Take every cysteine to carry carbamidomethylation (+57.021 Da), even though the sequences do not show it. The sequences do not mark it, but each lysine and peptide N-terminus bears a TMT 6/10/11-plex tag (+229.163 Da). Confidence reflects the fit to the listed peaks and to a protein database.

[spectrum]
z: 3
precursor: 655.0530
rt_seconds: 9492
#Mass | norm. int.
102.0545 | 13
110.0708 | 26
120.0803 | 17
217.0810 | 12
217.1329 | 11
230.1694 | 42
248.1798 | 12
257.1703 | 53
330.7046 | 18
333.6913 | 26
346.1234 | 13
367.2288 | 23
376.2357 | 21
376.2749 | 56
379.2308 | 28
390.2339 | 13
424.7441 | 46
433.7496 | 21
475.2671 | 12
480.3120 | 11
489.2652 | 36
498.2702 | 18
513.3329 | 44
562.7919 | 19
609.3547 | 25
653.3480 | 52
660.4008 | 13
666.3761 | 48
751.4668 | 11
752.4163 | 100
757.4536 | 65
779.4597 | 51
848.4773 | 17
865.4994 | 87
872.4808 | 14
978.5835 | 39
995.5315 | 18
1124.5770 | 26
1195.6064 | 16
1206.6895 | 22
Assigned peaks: 376.2749 = y1 +K, 513.3329 = y2 +H, 257.1703 = y2(2+), 660.4008 = y3 +F, 330.7046 = y3(2+), 757.4536 = y4 +P, 379.2308 = y4(2+), 872.4808 = y5 +D, 653.3480 = b3 +FFE, 752.4163 = b4 +V, 865.4994 = b5 +I, 978.5835 = b6 +L, 1206.6895 = b8 +ID, 102.0545 = imm(E), 110.0708 = imm(H), 120.0803 = imm(F), 230.1694 = intact tag
Sequence: FFEVILIDPFHK, confident
Modifications: only the fixed ones
Precursor mass error: -0.7 ppm
Explained intensity: 58%
Protein match: Ribosomal protein L15 (FGF3, A0ABI7WZE3)
Protein positions: 165-176
Protein's organism: Felis catus
Measured neutral mass: 1962.137 Da

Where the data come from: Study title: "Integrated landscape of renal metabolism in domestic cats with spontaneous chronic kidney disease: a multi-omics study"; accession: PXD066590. The sample derives from Felis catus. For digestion, trypsin was used. Recorded on Orbitrap Fusion Lumos.